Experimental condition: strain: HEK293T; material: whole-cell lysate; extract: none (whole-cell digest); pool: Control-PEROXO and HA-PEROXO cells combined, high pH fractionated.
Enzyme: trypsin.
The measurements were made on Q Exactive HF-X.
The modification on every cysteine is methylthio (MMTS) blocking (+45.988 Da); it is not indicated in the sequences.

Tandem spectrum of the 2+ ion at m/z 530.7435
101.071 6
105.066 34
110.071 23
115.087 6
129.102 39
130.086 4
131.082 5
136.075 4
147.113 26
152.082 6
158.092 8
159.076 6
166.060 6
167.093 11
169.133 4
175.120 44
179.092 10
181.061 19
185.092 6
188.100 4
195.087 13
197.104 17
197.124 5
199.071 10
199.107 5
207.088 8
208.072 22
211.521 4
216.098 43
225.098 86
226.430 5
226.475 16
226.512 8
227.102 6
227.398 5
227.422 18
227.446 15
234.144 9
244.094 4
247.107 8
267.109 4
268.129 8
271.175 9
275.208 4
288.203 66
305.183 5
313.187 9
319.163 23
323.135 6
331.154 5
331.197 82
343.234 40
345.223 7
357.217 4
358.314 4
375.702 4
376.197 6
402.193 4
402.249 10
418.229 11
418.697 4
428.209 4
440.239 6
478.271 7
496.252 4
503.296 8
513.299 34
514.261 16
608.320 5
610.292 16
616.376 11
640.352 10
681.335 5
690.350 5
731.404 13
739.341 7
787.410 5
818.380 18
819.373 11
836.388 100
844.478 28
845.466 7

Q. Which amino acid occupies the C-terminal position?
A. The residue is arginine (R).

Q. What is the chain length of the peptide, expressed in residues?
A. The peptide is 9 residues long.

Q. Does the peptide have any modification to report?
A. Negative.

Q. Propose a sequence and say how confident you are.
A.
1. SHPEFSSNR, 0.98

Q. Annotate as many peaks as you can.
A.
836.388	y7
225.098	b2
175.120	y1
110.071	imm(H)
818.380	y7-H2O
197.104	a2
610.292	y5
819.373	y7-NH3
158.092	y1-NH3
207.088	b2-H2O
739.341	y6
376.197	y3
418.697	y7++

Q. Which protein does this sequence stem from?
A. Ubiquitin carboxyl-terminal hydrolase 13 (USP13, Q92995), residues 436 to 444.

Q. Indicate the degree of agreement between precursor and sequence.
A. Theoretical m/z 530.7440; mass error -0.9 ppm.

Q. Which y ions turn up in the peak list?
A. y1, y3, y5, y6 and y7.